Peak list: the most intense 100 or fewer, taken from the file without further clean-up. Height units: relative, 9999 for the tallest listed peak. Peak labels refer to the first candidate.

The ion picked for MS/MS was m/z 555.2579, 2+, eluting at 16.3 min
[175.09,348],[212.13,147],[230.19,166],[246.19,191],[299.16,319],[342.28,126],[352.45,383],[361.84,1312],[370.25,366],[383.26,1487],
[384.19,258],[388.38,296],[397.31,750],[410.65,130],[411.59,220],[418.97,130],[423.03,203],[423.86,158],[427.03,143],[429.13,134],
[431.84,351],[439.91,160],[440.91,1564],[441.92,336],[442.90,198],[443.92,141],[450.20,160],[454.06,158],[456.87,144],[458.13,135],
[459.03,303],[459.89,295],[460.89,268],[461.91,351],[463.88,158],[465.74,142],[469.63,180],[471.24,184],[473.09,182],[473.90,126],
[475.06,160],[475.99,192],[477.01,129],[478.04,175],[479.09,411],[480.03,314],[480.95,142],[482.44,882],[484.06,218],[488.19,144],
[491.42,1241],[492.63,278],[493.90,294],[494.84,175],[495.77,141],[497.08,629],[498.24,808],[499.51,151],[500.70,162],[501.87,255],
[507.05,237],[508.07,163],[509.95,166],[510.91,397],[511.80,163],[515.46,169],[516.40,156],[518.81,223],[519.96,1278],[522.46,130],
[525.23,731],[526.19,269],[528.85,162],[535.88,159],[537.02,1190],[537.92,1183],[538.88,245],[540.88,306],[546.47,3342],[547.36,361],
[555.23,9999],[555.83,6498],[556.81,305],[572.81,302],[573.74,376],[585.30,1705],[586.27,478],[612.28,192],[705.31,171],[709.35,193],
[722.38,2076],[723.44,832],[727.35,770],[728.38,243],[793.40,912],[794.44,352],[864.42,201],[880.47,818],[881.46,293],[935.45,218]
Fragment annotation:
m/z 175.09: y1+ +R
m/z 246.19: y2+ +A
m/z 383.26: y3+ +H
m/z 498.24: y4+ +D
m/z 585.30: y5+ +S
m/z 722.38: y6+ +H
m/z 361.84: y6++
m/z 793.40: y7+ +A
m/z 397.31: y7++
m/z 880.47: y8+ +S
m/z 440.91: y8++
m/z 491.42: y9++ +T
m/z 519.96: y10++ +G
m/z 230.19: b3+ +AGT
m/z 525.23: b6+ +SAH
m/z 612.28: b7+ +S
m/z 727.35: b8+ +D
m/z 864.42: b9+ +H
m/z 935.45: b10+ +A
m/z 705.31: y6-NH3+
m/z 212.13: b3-H2O+
m/z 299.16: b4-H2O+
m/z 370.25: b5-H2O+
m/z 709.35: b8-H2O+
m/z 546.47: precursor-H2O++
m/z 384.19: y3+ M+1
m/z 526.19: b6+ M+1
m/z 586.27: y5+ M+1
m/z 723.44: y6+ M+1
m/z 728.38: b8+ M+1
m/z 794.44: y7+ M+1
m/z 881.46: y8+ M+1
ID: AGTSAHSDHAR - 99%
Formula: C43H68N18O17; Share of listed intensity explained: 42%; Cleavages seen: 10 of 10; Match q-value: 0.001; Observed mass: 1108.501 Da; Specificity: one end was not made by the enzyme; Residues whose order the peaks leave open: none

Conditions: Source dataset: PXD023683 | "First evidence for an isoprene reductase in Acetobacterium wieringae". Experimental condition: organism: enrichment culture (Acetobacterium wieringae and Comamonas sp.); material: cells; medium: H2/bicarbonate minimal medium; treatment: no isoprene; time: 10 days. Digestion was done with trypsin. For these measurements the instrument was Orbitrap Fusion Lumos and fragmentation was done by HCD. Expect fragment mass errors of up to 0.5 m/z.